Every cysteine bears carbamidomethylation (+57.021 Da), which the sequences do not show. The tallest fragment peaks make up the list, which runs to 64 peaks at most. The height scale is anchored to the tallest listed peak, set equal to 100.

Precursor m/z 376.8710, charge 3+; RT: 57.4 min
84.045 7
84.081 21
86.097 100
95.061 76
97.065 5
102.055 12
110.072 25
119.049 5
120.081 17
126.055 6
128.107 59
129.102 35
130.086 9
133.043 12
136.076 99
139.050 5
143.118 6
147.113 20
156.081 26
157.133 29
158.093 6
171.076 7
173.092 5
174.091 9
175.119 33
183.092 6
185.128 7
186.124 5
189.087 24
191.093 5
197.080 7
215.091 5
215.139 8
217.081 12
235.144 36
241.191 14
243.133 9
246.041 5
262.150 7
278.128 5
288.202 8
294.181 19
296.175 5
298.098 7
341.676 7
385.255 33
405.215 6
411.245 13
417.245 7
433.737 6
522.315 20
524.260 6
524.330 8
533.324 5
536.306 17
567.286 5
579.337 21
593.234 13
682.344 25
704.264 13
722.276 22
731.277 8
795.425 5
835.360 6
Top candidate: YVAICHPLR
Conf.: toss-up, 50%
Next best: YVAICHPIR - toss-up, 50%
What each peak is, assuming the first:
84.045 7 unassigned
84.081 21 unassigned
86.097 100 Imm-L/I
95.061 76 unassigned
97.065 5 unassigned
102.055 12 unassigned
110.072 25 Imm-H
119.049 5 unassigned
120.081 17 unassigned
126.055 6 unassigned
128.107 59 unassigned
129.102 35 unassigned
130.086 9 unassigned
133.043 12 Imm-C(cam)
136.076 99 Imm-Y
139.050 5 unassigned
143.118 6 unassigned
147.113 20 unassigned
156.081 26 unassigned
157.133 29 unassigned
158.093 6 y_1-NH3+
171.076 7 unassigned
173.092 5 unassigned
174.091 9 unassigned
175.119 33 y_1+
183.092 6 unassigned
185.128 7 unassigned
186.124 5 unassigned
189.087 24 unassigned
191.093 5 unassigned
197.080 7 unassigned
215.091 5 unassigned
215.139 8 unassigned
217.081 12 unassigned
235.144 36 a_2+
241.191 14 unassigned
243.133 9 unassigned
246.041 5 unassigned
262.150 7 unassigned
278.128 5 unassigned
288.202 8 y_2+
294.181 19 unassigned
296.175 5 unassigned
298.098 7 unassigned
341.676 7 y_5++
385.255 33 y_3+
405.215 6 unassigned
411.245 13 unassigned
417.245 7 unassigned
433.737 6 y_7++
522.315 20 y_4+
524.260 6 unassigned
524.330 8 unassigned
533.324 5 unassigned
536.306 17 unassigned
567.286 5 unassigned
579.337 21 unassigned
593.234 13 unassigned
682.344 25 y_5+
704.264 13 unassigned
722.276 22 unassigned
731.277 8 unassigned
795.425 5 y_6+
835.360 6 unassigned

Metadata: The sample is from Mus musculus. Sample conditions: material: whole brain lysate immunoprecipitate; treatment: anti-Gαo IP, GDP; dose: 100 µM nucleotide; extract: gel plug in-gel tryptic digest. Protease used: trypsin. The mass spectrometer used for acquisition was Q Exactive Plus.